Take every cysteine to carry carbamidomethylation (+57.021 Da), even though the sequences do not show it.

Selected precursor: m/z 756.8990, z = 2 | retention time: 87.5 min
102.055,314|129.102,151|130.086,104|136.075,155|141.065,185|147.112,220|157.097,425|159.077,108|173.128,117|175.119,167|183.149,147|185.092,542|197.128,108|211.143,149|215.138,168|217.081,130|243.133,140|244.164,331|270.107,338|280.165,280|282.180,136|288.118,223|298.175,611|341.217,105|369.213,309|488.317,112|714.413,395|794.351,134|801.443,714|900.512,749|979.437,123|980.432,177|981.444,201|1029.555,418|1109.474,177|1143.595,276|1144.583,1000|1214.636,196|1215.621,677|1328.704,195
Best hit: SPLAN[Deamidated]EVSPETVLR
Conf.: confident
Lower-ranked matches: none close
Molecular formula: C65H109N17O24
Theoretical neutral mass: 1511.7831 Da
Intensity explained: 66%
Bonds covered: 9 of 13
Source protein: Interferon-inducible GTPase 5 (IRGC, Q6NXR0)
Residues: 332-345
Order not shown by the fragments: S1-P2, P9-E10, T11-L13
Annotation:
102.055,314 "Imm-E"|129.102,151 "?"|130.086,104 "?"|136.075,155 "?"|141.065,185 "?"|147.112,220 "?"|157.097,425 "a2"|159.077,108 "?"|173.128,117 "?"|175.119,167 "y1"|183.149,147 "PL-CO internal"|185.092,542 "b2"|197.128,108 "?"|211.143,149 "PL internal"|215.138,168 "?"|217.081,130 "?"|243.133,140 "?"|244.164,331 "?"|270.107,338 "?"|280.165,280 "b3-H2O"|282.180,136 "PLA internal"|288.118,223 "?"|298.175,611 "b3"|341.217,105 "a4"|369.213,309 "b4"|488.317,112 "y4"|714.413,395 "y6"|794.351,134 "?"|801.443,714 "y7"|900.512,749 "y8"|979.437,123 "?"|980.432,177 "?"|981.444,201 "?"|1029.555,418 "y9"|1109.474,177 "?"|1143.595,276 "?"|1144.583,1000 "y10"|1214.636,196 "?"|1215.621,677 "y11"|1328.704,195 "y12"

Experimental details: Organism(s): Homo sapiens. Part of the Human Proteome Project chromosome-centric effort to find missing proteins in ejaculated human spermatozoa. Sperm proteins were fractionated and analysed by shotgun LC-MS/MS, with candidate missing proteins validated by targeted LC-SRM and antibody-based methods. Experimental condition: material: ejaculated spermatozoa. Enzyme: trypsin. Peptides were fragmented with HCD.